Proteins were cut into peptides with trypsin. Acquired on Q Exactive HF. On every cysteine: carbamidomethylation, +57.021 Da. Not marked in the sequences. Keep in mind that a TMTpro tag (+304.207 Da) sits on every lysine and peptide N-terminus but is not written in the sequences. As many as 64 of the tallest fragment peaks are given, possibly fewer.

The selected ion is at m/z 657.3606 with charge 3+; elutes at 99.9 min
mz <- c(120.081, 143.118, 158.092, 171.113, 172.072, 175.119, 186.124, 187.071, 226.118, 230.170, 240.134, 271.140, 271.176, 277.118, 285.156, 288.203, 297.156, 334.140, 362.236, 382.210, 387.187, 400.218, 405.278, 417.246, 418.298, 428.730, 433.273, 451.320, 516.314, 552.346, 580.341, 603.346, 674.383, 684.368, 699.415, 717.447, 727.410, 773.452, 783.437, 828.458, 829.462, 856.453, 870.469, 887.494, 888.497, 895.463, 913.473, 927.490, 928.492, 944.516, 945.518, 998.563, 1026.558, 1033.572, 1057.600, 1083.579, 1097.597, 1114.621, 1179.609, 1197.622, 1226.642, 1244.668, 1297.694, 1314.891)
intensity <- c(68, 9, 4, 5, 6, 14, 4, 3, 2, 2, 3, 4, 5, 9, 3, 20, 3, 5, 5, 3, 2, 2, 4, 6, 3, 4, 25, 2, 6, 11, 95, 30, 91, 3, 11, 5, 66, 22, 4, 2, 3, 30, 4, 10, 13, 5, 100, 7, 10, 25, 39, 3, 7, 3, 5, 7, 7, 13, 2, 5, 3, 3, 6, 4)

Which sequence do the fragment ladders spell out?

The uncharged mass of the precursor at m/z 657.3606 (3+) is 1969.060 Da.

y series, read from the C-terminus, starting from water plus a proton (19.018):
y1 175.119: +156.101 = R
y2 288.203: +113.084 = L/I
y3 417.246: +129.043 = E
y4 516.314: +99.068 = V
y5 603.346: +87.032 = S
y6 674.383: +71.037 = A
y7 773.452: +99.069 = V
y8 887.494: +114.042 = N
y9 944.516: +57.022 = G
y10 1057.600: +113.084 = L/I
y11 1114.621: +57.021 = G
Mass difference, last y ion to MH+: 855.45 = unidentified residues

With a proton (1.007) as the starting point, the b ladder from the N-terminus reads:
b1 362.236: +361.229 = G with the terminal +304.21
b2 433.273: +71.037 = A
b3 580.341: +147.068 = F
b4 727.410: +147.069 = F
b5 856.453: +129.043 = E
b6 913.473: +57.020 = G
b7 1026.558: +113.085 = L/I
b8 1083.579: +57.021 = G
b9 1197.622: +114.043 = N

The matched peptide is GAFFEGLGNVASVELR, calculated mass 1969.059 Da. The ladders do not distinguish L from I.

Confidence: near certain
Ion assignments: 175.119 is y1; 288.203 is y2; 417.246 is y3; 516.314 is y4; 603.346 is y5; 674.383 is y6; 773.452 is y7; 887.494 is y8; 944.516 is y9; 1057.600 is y10; 1114.621 is y11; 362.236 is b1; 433.273 is b2; 580.341 is b3; 727.410 is b4; 856.453 is b5; 913.473 is b6; 1026.558 is b7; 1083.579 is b8; 1197.622 is b9; 158.092 is y1-NH3; 271.176 is y2-NH3; 400.218 is y3-NH3; 870.469 is y8-NH3; 927.490 is y9-NH3; 1097.597 is y11-NH3; 1226.642 is y12-NH3; 895.463 is b6-H2O; 1179.609 is b9-H2O; 405.278 is a2; 552.346 is a3; 699.415 is a4; 828.458 is a5; 998.563 is a7; 143.118 is GL-CO internal; 171.113 is GL internal; 172.072 is GN internal; 187.071 is EG internal; 271.140 is GNV internal; 277.118 is FE internal; 285.156 is LGN internal; 334.140 is FEG internal; 387.187 is ASVE internal; 120.081 is imm. F